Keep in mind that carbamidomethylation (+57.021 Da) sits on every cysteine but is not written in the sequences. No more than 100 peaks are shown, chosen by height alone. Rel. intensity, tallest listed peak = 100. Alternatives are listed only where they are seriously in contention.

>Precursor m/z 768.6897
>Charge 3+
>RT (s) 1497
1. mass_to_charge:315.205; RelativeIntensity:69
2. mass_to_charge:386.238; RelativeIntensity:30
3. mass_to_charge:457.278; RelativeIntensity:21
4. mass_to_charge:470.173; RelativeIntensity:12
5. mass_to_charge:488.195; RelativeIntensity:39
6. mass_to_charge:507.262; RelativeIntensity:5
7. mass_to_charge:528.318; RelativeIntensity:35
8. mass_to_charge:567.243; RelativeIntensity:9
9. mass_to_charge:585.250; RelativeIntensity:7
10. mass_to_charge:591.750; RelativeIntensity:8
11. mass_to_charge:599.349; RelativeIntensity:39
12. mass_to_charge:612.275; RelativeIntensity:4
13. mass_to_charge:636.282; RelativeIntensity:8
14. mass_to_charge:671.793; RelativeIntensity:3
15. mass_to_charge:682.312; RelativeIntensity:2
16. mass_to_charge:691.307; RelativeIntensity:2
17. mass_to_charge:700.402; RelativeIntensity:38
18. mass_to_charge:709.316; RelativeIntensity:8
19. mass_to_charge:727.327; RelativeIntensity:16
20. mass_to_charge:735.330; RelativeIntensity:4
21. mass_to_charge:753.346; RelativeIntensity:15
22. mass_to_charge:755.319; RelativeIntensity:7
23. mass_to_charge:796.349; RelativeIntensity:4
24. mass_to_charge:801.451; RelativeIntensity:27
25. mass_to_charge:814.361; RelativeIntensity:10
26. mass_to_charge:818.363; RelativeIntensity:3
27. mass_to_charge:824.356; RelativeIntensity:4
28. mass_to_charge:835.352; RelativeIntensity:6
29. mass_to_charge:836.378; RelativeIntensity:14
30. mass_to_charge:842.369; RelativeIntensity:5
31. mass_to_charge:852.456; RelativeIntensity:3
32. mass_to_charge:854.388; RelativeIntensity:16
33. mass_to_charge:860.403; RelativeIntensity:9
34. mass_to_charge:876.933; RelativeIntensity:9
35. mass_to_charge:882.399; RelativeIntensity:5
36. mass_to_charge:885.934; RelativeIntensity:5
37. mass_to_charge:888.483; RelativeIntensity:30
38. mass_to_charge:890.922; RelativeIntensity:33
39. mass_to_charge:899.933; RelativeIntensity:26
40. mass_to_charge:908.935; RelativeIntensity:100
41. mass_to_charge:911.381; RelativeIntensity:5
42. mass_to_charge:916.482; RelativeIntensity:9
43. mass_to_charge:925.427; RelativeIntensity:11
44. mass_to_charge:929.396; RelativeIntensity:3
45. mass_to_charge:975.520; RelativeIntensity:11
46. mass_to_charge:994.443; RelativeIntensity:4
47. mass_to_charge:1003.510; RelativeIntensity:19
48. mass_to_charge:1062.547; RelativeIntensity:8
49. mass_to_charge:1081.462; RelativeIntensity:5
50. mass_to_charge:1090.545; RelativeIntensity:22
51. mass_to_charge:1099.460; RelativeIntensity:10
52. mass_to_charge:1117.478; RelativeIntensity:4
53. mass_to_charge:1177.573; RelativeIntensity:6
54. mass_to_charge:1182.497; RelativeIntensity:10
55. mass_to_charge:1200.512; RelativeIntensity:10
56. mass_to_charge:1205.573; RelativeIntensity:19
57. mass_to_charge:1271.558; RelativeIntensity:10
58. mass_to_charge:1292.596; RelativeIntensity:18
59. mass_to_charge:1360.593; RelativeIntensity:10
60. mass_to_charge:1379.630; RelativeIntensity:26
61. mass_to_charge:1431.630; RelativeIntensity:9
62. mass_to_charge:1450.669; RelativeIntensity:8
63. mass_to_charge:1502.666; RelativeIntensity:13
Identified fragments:
m/z 315.205: y_3
m/z 386.238: y_4
m/z 457.278: y_5
m/z 488.195: b_5
m/z 528.318: y_6
m/z 567.243: b_6-H2O
m/z 585.250: b_6
m/z 599.349: y_7
m/z 682.312: b_7
m/z 700.402: y_8
m/z 735.330: b_8-H2O
m/z 753.346: b_8
m/z 801.451: y_9
m/z 836.378: b_9-H2O
m/z 854.388: b_9
m/z 860.403: y_19^2
m/z 888.483: y_10
m/z 899.933: y_20-H2O^2
m/z 908.935: y_20^2
m/z 925.427: b_10
m/z 994.443: b_11-H2O
m/z 1003.510: y_11
m/z 1081.462: b_12-H2O
m/z 1090.545: y_12
m/z 1205.573: y_13
m/z 1292.596: y_14
m/z 1379.630: y_15
m/z 1450.669: y_16
Best match: AAEDTPPATASSDSS(+27.99)STTAAAAPAK
Confidence in the match: 0.50
Runners-up: AAEDTPPATASSDSSS(+27.99)TTAAAAPAK (0.15); AAEDTPPATASSDS(+27.99)SSTTAAAAPAK (0.15); AAEDTPPATASS(+27.99)DSSSTTAAAAPAK (0.10)
The doubt is over which residue is modified.
Neutral mass: 2303.047 Da

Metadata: Species of origin: Arabidopsis thaliana. Sample details: strain: Col-0; time: 2.5 weeks growth; medium: soil, 16 hour photoperiod. Proteins were subjected to digestion with trypsin. The experiment used Q Exactive as its mass spectrometer.